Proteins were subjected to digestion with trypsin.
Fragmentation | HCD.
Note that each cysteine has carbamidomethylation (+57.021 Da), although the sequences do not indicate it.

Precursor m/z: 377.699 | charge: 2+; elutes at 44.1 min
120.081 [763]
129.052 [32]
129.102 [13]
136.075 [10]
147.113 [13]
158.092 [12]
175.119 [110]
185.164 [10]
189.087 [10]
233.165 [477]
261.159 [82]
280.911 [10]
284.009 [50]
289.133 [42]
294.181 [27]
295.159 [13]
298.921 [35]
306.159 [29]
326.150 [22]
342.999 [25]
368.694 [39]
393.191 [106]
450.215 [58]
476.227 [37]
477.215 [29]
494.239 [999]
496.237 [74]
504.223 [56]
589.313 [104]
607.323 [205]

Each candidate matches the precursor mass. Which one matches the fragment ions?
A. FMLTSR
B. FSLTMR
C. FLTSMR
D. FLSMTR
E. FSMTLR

The answer is C. Matched b and y ions stand at 2 for A, 3 for B, 6 for C, 4 for D and 2 for E.

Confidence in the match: near certain, 99%
Ion assignments: y(1) 175.119 | y(2) 306.159 | y(3) 393.191 | y(4) 494.239 | y(5) 607.323 | b(2) 261.159 | y(1)-NH3 158.092 | y(2)-NH3 289.133 | y(4)-H2O 476.227 | y(4)-NH3 477.215 | y(5)-H2O 589.313 | y(5)-H2O(2+) 295.159 | a(2) 233.165 | p-H2O(2+) 368.694 | int. TS 189.087 | F immonium 120.081